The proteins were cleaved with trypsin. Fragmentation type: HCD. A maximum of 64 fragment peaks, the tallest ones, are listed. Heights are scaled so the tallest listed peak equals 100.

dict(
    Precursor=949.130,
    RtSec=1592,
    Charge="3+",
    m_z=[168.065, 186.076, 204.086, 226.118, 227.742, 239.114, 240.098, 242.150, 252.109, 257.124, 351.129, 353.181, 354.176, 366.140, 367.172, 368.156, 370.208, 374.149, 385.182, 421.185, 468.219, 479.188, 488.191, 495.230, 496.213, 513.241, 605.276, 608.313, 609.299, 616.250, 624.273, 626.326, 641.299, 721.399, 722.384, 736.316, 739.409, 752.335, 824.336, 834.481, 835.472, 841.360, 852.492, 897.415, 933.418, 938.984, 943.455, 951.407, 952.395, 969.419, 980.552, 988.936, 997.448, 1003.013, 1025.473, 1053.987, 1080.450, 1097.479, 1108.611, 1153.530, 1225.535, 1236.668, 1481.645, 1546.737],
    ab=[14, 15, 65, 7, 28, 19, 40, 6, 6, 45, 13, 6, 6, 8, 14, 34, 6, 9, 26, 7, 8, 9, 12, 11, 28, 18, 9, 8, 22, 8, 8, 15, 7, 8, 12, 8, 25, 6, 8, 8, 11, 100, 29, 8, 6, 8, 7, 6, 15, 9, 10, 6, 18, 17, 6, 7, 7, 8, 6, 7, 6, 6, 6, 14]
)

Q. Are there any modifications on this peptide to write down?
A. Nope.

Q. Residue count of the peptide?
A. Residues: 23.

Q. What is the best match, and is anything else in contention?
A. {"QQQQLLIQQQQQQQQQPQQNHMS": "99%"}

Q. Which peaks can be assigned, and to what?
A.
internal QP: 226.118
b2-H2O: 239.114
b2-NH3: 240.098
internal QL: 242.150
internal NH: 252.109
b2: 257.124
internal QQP: 354.176
b3-H2O: 367.172
b3-NH3: 368.156
internal QQL: 370.208
y3: 374.149
b3: 385.182
y7++: 421.185
internal PQQN: 468.219
y4: 488.191
b4-H2O: 495.230
b4-NH3: 496.213
b4: 513.241
internal PQQNH: 605.276
b5-H2O: 608.313
b5-NH3: 609.299
y5: 616.250
b5: 626.326
b6-H2O: 721.399
b6-NH3: 722.384
internal PQQNHM: 736.316
b6: 739.409
y7-NH3: 824.336
b7-H2O: 834.481
b7-NH3: 835.472
y7: 841.360
b7: 852.492
y15++: 933.418
parent-NH3+++: 943.455
y8-H2O: 951.407
y8-NH3: 952.395
y8: 969.419
b8: 980.552
y16-NH3++: 988.936
y16++: 997.448
y17++: 1053.987
y9-NH3: 1080.450
y9: 1097.479
b9: 1108.611
y10: 1225.535
b10: 1236.668
y12: 1481.645

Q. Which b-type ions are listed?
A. b2, b3, b4, b5, b6, b7, b8, b9 and b10.

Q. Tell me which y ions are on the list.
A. y3, y4, y5, y7, y8, y9, y10, y12, y15, y16 and y17.